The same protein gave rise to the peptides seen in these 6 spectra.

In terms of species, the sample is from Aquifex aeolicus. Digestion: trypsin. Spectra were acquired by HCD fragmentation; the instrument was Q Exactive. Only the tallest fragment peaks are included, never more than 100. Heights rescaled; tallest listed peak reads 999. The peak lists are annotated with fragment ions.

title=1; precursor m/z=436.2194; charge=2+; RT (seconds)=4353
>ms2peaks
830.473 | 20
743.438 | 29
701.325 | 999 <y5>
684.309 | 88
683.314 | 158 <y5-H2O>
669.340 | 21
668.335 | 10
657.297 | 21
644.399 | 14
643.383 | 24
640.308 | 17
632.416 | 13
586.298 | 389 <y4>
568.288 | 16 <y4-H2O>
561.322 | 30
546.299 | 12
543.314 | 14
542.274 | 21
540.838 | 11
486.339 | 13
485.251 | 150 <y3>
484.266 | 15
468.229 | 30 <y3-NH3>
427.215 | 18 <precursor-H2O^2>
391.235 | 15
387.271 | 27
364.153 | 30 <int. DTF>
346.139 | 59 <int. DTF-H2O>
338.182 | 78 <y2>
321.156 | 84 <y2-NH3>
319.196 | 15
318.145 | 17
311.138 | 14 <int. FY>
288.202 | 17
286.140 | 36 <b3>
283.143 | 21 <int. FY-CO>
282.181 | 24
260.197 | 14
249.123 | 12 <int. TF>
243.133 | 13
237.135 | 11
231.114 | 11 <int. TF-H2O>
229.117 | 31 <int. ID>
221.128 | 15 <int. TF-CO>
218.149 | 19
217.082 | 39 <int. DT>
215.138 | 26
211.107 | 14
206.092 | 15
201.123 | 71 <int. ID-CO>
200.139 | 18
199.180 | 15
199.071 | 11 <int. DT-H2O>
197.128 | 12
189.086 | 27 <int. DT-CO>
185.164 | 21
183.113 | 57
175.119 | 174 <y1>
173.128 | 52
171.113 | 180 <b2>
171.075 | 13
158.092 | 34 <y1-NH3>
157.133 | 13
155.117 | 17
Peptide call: GIDTFYR, probability 99%

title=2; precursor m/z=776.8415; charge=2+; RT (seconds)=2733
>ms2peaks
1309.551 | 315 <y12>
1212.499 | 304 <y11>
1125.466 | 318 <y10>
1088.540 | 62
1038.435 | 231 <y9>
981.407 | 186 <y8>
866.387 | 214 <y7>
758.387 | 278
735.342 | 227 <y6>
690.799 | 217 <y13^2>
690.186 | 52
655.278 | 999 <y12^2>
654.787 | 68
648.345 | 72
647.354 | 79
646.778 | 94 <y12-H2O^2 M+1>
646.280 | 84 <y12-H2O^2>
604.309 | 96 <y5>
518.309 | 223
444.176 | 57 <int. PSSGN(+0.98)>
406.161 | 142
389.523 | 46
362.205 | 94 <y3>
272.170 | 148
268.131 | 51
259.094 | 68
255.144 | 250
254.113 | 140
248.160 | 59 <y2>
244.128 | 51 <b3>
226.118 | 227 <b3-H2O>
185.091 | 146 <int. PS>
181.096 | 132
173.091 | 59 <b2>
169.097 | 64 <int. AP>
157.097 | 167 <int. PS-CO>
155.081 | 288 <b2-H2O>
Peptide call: ATAPSSGN(+0.98)MMNQNTK, probability 98%

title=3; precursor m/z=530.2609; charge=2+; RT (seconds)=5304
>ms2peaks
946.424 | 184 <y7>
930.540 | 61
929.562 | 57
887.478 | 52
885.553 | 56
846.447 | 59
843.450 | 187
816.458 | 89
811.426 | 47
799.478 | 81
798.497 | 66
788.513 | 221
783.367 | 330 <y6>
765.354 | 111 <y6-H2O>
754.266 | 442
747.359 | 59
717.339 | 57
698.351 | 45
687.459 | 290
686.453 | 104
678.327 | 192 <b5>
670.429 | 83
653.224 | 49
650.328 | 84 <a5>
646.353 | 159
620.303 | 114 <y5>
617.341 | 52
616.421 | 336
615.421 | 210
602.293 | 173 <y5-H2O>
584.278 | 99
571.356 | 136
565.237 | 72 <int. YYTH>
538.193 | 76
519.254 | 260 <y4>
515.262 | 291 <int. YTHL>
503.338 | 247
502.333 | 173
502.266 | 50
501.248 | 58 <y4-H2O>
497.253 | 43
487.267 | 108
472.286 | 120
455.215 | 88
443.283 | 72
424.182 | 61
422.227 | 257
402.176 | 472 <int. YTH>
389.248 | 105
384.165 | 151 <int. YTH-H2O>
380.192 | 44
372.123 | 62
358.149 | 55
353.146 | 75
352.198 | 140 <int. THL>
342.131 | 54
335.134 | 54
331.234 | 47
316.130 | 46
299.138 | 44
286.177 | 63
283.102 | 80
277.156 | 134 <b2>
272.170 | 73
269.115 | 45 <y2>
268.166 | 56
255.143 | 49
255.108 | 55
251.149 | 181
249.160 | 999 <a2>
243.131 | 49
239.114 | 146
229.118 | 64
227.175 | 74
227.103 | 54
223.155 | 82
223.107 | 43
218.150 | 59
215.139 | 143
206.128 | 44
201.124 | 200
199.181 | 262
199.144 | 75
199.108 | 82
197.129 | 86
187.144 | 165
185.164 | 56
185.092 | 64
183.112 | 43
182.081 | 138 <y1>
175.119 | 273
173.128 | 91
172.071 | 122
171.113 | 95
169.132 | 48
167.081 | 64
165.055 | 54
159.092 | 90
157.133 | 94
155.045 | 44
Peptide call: LYYTHLSY, probability 99%

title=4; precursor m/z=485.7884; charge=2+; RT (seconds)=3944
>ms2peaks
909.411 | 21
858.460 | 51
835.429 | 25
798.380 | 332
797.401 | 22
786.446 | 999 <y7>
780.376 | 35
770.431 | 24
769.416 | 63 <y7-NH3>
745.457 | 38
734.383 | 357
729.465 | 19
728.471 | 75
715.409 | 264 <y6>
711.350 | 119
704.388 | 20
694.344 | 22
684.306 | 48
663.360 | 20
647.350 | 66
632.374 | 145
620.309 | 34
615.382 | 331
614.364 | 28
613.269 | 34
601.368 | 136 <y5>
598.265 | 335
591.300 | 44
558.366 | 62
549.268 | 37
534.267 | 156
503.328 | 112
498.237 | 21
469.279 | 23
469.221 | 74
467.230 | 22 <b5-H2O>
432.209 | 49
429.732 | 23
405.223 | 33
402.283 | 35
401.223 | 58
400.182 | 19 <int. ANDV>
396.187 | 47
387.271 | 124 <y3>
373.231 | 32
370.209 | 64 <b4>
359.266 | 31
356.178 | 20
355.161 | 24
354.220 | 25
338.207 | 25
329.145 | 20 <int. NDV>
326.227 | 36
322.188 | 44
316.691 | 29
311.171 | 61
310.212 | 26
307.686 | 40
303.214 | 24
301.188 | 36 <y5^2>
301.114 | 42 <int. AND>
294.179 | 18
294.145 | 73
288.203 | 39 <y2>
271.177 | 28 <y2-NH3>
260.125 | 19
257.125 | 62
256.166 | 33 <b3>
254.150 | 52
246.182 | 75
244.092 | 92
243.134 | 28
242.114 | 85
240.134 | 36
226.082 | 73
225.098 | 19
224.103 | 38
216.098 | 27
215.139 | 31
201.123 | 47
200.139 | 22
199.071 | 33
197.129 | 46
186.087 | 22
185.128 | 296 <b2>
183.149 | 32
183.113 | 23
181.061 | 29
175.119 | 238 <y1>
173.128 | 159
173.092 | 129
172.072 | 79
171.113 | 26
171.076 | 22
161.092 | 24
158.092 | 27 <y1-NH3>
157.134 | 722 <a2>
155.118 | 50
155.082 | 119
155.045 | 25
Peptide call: AIANDVVIR, probability 99%

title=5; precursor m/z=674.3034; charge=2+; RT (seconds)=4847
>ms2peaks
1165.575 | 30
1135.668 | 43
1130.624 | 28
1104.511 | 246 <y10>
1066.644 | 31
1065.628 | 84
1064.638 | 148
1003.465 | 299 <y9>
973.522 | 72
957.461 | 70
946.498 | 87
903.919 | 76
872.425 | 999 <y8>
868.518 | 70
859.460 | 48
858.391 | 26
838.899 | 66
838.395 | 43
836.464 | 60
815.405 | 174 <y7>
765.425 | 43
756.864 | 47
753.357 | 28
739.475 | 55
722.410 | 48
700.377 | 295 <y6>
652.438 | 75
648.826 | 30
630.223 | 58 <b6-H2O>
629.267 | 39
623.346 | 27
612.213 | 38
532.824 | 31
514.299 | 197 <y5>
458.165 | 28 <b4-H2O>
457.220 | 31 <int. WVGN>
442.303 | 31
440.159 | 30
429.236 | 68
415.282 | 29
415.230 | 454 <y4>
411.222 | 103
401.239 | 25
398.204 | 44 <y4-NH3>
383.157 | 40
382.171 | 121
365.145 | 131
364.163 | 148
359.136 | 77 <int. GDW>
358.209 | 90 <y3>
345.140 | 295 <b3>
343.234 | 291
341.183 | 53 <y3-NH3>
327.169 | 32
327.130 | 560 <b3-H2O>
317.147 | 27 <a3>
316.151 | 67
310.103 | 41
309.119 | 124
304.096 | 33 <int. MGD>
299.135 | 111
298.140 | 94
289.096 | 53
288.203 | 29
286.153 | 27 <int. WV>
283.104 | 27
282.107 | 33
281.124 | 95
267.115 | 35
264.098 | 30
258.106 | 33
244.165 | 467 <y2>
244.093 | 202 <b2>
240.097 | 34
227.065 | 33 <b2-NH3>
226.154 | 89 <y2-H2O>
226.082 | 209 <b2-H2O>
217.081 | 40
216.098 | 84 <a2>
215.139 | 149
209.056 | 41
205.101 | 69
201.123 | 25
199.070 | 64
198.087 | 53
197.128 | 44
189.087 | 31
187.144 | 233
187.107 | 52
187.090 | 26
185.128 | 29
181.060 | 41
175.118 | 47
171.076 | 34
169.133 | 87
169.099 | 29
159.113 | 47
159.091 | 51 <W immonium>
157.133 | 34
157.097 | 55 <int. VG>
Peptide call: ENTMGDWVGNPK, probability 99%

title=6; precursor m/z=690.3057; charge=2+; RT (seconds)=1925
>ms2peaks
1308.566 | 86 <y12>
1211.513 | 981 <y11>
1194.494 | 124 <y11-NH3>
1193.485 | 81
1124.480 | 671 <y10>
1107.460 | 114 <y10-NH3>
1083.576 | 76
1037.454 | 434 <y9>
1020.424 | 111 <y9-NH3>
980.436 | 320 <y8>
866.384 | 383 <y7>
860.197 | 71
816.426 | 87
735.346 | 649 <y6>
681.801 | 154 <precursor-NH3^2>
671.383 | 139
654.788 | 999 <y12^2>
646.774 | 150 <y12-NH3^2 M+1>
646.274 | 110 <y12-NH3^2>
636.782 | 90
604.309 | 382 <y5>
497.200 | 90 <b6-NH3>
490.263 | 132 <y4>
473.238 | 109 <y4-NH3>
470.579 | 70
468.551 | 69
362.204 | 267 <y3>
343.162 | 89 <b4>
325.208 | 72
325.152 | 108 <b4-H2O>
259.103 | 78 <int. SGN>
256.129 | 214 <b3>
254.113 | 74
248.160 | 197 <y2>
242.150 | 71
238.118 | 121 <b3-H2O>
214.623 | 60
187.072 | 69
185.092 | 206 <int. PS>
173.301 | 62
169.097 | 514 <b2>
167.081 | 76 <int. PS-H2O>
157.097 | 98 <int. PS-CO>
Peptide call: APSSGNMMNQNTK, probability 99%

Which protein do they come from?
Outer membrane protein c (oprC, O66812).

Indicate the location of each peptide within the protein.
AIANDVVIR (64-72), GIDTFYR (322-328), ENTMGDWVGNPK (456-467), ATAPSSGNMMNQNTK (507-521), APSSGNMMNQNTK (509-521), LYYTHLSY (647-654).

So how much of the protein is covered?
Out of 680 residues, 51; that is 8%.